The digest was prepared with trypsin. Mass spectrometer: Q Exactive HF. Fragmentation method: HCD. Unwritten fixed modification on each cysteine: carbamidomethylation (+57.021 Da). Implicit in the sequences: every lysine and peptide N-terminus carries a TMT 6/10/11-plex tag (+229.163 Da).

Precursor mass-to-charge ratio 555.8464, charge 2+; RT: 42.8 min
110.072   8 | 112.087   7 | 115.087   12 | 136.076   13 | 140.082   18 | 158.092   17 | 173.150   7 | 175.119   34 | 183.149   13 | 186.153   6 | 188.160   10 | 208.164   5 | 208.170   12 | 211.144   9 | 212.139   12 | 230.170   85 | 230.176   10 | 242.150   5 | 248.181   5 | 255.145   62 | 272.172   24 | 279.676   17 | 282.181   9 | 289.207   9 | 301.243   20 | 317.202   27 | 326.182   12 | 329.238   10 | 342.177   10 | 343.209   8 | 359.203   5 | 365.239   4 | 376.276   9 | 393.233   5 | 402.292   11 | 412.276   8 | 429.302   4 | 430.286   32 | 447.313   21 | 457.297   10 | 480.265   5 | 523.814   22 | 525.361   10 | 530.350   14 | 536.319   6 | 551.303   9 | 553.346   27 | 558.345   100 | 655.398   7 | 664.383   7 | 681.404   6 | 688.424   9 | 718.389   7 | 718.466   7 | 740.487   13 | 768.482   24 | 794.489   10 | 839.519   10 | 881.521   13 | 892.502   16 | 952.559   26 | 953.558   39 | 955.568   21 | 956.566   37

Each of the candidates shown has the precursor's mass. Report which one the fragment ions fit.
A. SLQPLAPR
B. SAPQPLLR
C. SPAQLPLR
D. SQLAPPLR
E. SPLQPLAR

Option A.

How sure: 99%
Matched peaks:
112.087,R-NH3 immonium
158.092,y1-NH3
175.119,y1
183.149,internal PL-CO
211.144,internal PL
230.170,intact tag
242.150,internal LQ
255.145,y2-NH3
272.172,y2
282.181,internal PLA
289.207,a1
317.202,b1
326.182,y3-NH3
343.209,y3
402.292,a2
412.276,b2-H2O
430.286,b2
530.350,a3
536.319,y5-NH3
553.346,y5
558.345,b3
655.398,b4
664.383,y6-NH3
681.404,y6
740.487,a5
768.482,b5
794.489,y7
839.519,b6